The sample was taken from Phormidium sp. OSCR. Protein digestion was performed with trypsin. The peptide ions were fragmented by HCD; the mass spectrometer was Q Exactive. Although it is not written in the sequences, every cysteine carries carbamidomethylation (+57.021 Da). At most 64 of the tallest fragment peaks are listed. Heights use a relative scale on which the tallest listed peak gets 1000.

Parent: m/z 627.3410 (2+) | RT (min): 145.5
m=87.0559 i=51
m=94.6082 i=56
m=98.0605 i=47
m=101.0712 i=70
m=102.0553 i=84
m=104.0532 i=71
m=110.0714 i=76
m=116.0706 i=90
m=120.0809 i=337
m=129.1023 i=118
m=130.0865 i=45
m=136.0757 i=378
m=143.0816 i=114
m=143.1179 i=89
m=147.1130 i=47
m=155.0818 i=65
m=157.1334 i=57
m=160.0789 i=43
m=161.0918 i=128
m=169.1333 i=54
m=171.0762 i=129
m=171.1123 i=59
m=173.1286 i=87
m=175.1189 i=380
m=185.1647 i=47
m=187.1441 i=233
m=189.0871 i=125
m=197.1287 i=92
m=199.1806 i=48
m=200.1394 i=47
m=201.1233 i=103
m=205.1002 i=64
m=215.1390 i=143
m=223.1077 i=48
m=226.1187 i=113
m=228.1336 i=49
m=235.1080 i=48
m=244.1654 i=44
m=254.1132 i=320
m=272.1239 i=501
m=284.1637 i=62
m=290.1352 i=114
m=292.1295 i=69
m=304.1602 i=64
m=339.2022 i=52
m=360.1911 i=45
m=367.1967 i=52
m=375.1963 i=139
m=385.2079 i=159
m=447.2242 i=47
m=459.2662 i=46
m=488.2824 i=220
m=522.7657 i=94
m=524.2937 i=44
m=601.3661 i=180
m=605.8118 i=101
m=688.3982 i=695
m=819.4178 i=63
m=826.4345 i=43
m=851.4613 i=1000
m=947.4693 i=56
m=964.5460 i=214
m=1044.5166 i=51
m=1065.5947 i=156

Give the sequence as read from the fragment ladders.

The precursor at m/z 627.3410 with charge 2+ has a neutral mass of 1252.667 Da.

y ladder (C-terminus first), start = water + proton (19.018):
y1 175.1189: +156.1011 = R
y2 304.1602: +129.0413 = E
y3 375.1963: +71.0361 = A
y4 488.2824: +113.0861 = L/I
y5 601.3661: +113.0837 = L/I
y6 688.3982: +87.0321 = S
y7 851.4613: +163.0631 = Y
y8 964.5460: +113.0847 = L/I
y9 1065.5947: +101.0487 = T
Spacing between the final y ion and MH+: 188.08 = a gap (could be G + M, or S + T, in either order)

The b series is read from the N-terminus and starts from a proton (1.007):
b2 189.0871: +188.0798 = a gap (could be G + M, or S + T, in either order)
b3 290.1352: +101.0481 = T

These singly charged ions give only part of the sequence: (188.0798 Da)TLYSLLAER. Leu and Ile weigh the same, so both are written L.

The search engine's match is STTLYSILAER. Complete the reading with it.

ST accounts for the 188.0798 gap (calc. 188.080).
Its calculated mass is 1252.666 Da, and the precursor gives 1252.667.

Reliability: 0.99
What each peak is:
ion	m/z
imm E	102.06
imm Y	136.08
a2	161.09
b2-H2O	171.08
int SI-CO	173.13
y1	175.12
int TL-CO	187.14
b2	189.09
int TL-H2O	197.13
int SI	201.12
int TL	215.14
b3-H2O	272.12
b3	290.14
y2	304.16
y3	375.20
b4-H2O	385.21
y4	488.28
y9-H2O^2	524.29
y5	601.37
y6	688.40
y7	851.46
y8	964.55
y9	1065.59